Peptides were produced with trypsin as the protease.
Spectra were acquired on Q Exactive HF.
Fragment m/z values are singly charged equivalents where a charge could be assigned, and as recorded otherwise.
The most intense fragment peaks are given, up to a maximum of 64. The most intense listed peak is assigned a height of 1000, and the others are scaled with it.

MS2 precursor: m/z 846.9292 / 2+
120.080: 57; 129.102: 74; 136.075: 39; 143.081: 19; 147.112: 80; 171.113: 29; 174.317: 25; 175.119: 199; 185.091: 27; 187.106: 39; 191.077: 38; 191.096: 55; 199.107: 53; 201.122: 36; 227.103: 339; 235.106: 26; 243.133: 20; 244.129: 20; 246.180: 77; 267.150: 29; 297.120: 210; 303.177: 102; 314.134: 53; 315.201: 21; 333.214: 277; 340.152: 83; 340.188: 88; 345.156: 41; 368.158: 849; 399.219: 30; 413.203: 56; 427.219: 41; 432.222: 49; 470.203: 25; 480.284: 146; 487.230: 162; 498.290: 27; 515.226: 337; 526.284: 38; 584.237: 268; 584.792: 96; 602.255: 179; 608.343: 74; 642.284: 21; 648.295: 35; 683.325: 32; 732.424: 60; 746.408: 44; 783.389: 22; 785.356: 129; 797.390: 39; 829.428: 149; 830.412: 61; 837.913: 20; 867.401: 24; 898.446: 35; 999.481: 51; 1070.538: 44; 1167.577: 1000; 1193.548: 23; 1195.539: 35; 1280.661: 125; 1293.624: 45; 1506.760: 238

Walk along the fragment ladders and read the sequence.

Precursor m/z = 846.9292, charge = 2+, neutral mass = 1691.844 Da.

Starting from water plus a proton (19.018), the y series reads from the C-terminus:
y1 175.119: +156.101 = R
y2 303.177: +128.058 = Q
y3 432.222: +129.045 = E
y5 648.295: +216.073 = maybe D + T, or E + S; order not shown
y6 785.356: +137.061 = H
y7 898.446: +113.090 = L/I
y8 999.481: +101.035 = T
y9 1070.538: +71.057 = A
y10 1167.577: +97.039 = P
y11 1280.661: +113.084 = L/I
y13 1506.760: +226.099 = maybe E + P; order not shown
What remains between the final y ion and the whole peptide (MH+)? 186.09 = maybe W, or S + V; order not shown

b ladder from the N-terminus, baseline proton = 1.007:
b(n) 187.106: +186.099 = maybe W, or S + V; order not shown
b(n) 413.203: +226.097 = maybe E + P; order not shown
b(n) 526.284: +113.081 = L/I

From these steps alone: [186.099][226.097]LPATLH[216.073]EQR. L = Leu or Ile.

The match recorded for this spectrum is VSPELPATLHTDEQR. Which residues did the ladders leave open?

- VS: calculated 186.100, observed 186.099
- PE: calculated 226.095, observed 226.097
- TD: calculated 216.075, observed 216.073
The peptide's calculated mass is 1691.848 Da.

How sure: almost certain, 99%
Ions assigned: y10 at 1167.577 | y13 at 1506.760 | y1 at 175.119 | y6 at 785.356 | y11 at 1280.661 | y2 at 303.177 | internal PEL at 340.188 | b4 at 413.203 | internal SPE at 314.134 | y8 at 999.481 | y3 at 432.222 | y9 at 1070.538 | internal SPEL at 427.219 | b2 at 187.106 | y14^2+ at 797.390 | b5 at 526.284 | y7 at 898.446 | y5 at 648.295 | a5 at 498.290 | prec-H2O^2+ at 837.913